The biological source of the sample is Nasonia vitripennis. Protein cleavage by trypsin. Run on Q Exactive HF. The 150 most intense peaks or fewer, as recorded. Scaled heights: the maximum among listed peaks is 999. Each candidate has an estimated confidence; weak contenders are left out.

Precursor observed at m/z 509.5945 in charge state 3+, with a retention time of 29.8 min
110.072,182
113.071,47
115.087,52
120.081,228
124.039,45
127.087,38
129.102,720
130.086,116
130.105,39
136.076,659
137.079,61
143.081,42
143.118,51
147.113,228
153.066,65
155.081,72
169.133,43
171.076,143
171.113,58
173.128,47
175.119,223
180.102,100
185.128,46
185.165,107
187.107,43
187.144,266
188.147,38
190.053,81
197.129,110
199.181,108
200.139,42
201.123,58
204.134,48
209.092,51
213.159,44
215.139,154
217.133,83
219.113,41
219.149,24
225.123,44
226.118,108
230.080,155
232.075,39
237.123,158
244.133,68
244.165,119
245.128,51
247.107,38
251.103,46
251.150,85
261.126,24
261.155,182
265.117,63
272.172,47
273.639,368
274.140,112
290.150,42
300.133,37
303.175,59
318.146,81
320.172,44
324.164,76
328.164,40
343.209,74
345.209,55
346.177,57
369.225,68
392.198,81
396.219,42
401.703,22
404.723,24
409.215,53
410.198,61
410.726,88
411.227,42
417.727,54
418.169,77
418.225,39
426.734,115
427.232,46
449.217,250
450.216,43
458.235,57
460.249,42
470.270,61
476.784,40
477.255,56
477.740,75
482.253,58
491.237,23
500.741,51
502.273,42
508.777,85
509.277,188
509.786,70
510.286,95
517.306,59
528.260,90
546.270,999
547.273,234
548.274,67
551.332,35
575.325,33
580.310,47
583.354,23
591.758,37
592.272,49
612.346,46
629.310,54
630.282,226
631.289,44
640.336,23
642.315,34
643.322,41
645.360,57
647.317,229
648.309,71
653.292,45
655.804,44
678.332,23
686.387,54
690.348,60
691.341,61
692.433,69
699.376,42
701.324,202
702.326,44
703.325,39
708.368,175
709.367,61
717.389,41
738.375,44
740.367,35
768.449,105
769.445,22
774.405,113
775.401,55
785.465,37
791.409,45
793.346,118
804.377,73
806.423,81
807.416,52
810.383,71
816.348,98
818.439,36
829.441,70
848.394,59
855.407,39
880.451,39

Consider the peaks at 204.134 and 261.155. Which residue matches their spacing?
A gap of 57.021 fits glycine (G), residue mass 57.021.

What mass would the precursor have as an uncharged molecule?
1525.762 Da, from (m/z − 1.00728) × 3.

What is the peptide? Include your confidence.
DKKPFTYTPGMGGK
Confidence in the match: 99%

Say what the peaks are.
Imm-F 120.081, y1-H2O 129.102, y1-NH3 130.086, y1-H2O iso1 130.105, Imm-Y 136.076, Imm-Y iso1 137.079, y1 147.113, y2-NH3 187.107, y2 204.134, b2-H2O 226.118, y3 261.155, y6 2+ 273.639, y6 2+ iso1 274.140, y7 2+ 324.164, internal PFT-H2O 328.164, internal PFT 346.177, y4 392.198, y5 449.217, y5 iso1 450.216, b8-H2O 2+ 482.253, y6 546.270, y6 iso1 547.273, y6 iso2 548.274, y7-H2O 629.310, y7 647.317, b6-H2O 699.376, b6 717.389, y8 810.383, b7 880.451

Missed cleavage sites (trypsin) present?
1: after K2.

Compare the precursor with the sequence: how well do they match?
Referenced to the computed m/z of 509.5939, the error is +1.2 ppm.

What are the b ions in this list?
b6 and b7.